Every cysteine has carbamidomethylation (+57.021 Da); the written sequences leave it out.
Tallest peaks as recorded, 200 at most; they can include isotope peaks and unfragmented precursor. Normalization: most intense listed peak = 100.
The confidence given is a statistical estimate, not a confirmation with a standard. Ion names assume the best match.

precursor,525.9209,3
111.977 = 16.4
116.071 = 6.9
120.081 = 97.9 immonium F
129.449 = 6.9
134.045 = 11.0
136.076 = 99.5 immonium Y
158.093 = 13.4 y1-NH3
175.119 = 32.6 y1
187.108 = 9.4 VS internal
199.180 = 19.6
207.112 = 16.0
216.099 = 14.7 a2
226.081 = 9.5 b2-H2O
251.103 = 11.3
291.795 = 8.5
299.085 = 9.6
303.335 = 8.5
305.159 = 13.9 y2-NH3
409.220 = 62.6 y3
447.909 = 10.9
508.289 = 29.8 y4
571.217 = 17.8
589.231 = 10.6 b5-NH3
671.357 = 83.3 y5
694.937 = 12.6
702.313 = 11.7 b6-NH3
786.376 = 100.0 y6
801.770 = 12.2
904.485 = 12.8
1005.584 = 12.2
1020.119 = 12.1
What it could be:
- QDFTNLADYVSFR 90%
PTMs: none
Molecular formula: C71H102N18O23
Theoretical neutral mass: 1574.7365 Da
Explained intensity: 74%
Cleavages seen: 5 of 12
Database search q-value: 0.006
Protein match: Histidine kinase/HSP90-like ATPase domain-containing protein (TPE_1496, S6A404)

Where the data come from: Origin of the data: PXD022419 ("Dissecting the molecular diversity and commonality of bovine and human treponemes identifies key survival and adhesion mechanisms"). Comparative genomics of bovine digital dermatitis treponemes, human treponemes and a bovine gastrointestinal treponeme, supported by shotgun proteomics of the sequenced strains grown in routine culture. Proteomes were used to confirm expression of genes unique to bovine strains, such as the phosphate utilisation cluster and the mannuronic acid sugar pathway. Experimental condition: organism: Treponema pedis; material: cell pellet. Proteins were proteolysed with trypsin. Data were collected on Q Exactive.